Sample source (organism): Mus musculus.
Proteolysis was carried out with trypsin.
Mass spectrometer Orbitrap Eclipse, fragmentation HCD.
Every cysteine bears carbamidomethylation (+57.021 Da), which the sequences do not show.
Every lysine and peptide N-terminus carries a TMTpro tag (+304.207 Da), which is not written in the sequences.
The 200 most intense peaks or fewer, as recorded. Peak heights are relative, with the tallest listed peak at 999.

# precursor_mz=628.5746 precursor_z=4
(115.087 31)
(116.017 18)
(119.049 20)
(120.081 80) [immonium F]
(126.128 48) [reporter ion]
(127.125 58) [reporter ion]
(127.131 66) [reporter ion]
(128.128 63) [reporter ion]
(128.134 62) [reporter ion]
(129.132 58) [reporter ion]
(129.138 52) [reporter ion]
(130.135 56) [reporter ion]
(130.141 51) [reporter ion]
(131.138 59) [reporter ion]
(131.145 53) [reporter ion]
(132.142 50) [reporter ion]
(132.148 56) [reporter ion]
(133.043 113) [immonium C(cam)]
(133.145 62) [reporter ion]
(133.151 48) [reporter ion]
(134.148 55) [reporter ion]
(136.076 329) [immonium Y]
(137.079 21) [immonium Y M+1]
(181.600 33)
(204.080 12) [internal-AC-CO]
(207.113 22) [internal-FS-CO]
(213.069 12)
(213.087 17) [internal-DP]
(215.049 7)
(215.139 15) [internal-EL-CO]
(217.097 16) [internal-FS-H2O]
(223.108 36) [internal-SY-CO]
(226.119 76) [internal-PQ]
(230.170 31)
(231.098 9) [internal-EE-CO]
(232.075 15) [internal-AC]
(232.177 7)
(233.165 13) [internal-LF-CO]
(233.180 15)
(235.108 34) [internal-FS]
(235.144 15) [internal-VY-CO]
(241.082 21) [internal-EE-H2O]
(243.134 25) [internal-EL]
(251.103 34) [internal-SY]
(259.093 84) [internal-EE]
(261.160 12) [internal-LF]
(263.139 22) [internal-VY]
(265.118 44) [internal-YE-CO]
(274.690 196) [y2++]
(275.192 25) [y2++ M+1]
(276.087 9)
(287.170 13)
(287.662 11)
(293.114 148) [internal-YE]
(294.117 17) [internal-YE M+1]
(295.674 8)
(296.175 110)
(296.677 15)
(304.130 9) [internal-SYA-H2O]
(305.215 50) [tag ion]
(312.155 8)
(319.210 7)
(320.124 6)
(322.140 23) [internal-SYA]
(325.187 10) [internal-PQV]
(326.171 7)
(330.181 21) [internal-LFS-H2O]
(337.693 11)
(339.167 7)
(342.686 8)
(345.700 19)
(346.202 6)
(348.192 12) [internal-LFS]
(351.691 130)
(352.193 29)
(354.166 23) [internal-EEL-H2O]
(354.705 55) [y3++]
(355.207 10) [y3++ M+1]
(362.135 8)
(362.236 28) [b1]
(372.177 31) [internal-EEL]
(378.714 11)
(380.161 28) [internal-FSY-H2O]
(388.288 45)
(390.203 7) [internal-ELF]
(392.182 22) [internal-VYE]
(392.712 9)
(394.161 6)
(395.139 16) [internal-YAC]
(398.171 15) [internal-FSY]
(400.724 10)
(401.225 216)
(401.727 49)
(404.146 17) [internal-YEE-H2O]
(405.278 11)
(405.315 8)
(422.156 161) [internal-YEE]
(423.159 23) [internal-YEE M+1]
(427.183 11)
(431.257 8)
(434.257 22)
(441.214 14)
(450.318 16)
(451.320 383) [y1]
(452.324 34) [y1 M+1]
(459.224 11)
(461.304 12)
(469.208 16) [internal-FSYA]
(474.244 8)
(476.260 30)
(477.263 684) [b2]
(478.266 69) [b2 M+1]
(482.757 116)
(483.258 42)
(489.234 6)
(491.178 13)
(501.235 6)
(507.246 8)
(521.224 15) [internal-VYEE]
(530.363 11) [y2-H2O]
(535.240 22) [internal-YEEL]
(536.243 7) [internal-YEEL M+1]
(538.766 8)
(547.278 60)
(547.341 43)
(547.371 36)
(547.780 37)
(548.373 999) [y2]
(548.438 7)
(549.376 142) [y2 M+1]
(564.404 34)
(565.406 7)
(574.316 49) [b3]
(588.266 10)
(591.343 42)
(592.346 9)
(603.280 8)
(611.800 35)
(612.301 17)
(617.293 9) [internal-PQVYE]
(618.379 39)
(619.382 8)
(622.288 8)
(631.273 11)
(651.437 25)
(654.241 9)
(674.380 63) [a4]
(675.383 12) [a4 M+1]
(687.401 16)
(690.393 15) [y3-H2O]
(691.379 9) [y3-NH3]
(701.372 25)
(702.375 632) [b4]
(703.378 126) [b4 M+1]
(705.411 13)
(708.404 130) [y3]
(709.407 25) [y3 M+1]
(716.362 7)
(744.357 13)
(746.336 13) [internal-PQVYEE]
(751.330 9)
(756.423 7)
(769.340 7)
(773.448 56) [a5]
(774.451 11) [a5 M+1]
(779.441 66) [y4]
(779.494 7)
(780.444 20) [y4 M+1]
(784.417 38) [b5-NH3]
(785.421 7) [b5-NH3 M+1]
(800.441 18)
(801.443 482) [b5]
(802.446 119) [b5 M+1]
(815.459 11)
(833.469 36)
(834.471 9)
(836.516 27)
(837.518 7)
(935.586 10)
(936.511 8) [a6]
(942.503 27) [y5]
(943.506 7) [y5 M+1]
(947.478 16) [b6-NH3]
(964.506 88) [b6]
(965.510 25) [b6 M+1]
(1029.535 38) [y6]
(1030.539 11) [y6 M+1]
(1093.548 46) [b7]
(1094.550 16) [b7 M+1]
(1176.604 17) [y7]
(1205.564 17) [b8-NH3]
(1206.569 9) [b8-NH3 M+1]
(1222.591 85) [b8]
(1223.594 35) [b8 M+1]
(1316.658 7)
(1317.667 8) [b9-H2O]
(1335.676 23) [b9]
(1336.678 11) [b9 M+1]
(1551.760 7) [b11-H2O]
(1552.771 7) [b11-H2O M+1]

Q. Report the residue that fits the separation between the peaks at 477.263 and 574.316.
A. A difference of 97.053 is observed; it matches proline (P), residue mass 97.053.

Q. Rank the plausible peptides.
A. GDPQVYEELFSYACPK, 99%

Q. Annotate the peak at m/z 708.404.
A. That's y3 at m/z 708.404, in other words the last 3 residues (CPK), charge 1+.

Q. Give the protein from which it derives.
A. Eukaryotic translation initiation factor 3 subunit L (Eif3l, Q8QZY1), residues 404 to 419.

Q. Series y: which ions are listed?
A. y1, y2, y3, y4, y5, y6 and y7.